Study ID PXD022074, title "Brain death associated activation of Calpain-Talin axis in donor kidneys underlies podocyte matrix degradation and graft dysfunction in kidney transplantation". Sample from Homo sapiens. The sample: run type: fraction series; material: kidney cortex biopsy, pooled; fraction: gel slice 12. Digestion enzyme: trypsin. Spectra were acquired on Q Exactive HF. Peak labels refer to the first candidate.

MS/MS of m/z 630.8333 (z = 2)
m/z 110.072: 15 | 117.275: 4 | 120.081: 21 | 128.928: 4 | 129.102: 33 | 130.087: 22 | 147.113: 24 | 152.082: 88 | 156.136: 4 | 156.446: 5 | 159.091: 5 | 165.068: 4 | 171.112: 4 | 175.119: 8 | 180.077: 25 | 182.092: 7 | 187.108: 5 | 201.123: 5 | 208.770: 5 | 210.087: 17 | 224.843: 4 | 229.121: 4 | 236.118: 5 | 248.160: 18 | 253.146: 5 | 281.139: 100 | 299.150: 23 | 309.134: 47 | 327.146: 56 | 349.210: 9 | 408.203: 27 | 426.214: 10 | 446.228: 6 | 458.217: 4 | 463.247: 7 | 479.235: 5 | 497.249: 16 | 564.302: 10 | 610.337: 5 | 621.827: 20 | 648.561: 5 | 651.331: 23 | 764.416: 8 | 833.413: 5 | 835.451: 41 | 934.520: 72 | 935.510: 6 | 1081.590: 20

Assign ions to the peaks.
147.113 is y1, 248.160 is y2, 349.210 is y3, 463.247 is y4, 564.302 is y5, 651.331 is y6, 764.416 is y7, 835.451 is y8, 934.520 is y9, 1081.590 is y10, 180.077 is b1, 327.146 is b2, 426.214 is b3, 497.249 is b4, 610.337 is b5, 129.102 is y1-H2O, 130.087 is y1-NH3, 446.228 is y4-NH3, 309.134 is b2-H2O, 408.203 is b3-H2O, 152.082 is a1, 299.150 is a2, 621.827 is precursor-H2O^2, 171.112 is int VA, 201.123 is int LS, 110.072 is imm(H), 120.081 is imm(F)

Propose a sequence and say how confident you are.
(ac)-HFVALSTNTTK 0.90

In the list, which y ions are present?
y1, y2, y3, y4, y5, y6, y7, y8, y9 and y10.

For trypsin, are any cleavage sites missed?
None.